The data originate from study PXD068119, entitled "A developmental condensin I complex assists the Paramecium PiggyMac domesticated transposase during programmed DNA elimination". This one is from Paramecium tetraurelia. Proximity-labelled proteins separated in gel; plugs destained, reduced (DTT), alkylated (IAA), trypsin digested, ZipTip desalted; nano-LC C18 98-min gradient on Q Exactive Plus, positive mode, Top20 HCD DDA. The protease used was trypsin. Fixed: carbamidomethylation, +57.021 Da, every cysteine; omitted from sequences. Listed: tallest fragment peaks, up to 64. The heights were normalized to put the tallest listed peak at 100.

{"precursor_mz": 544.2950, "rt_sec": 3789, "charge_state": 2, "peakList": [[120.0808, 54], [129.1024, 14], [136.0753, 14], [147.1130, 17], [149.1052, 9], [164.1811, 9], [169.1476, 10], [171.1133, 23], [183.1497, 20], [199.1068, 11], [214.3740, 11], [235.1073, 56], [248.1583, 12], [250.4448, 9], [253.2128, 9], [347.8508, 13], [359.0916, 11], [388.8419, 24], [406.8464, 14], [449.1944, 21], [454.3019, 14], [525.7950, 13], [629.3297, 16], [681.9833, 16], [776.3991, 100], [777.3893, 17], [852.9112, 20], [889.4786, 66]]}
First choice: TPLFYAFTK, moderate; or TPIFYAFTK, very low
Mass alone cannot separate the I and L versions.
Measured neutral mass: 1086.575 Da
Annotation (top candidate): 120.0808 is immonium F, 129.1024 is y1-H2O, 136.0753 is immonium Y, 147.1130 is y1, 171.1133 is a2, 199.1068 is b2, 235.1073 is internal YA, 248.1583 is y2, 629.3297 is y5, 776.3991 is y6, 889.4786 is y7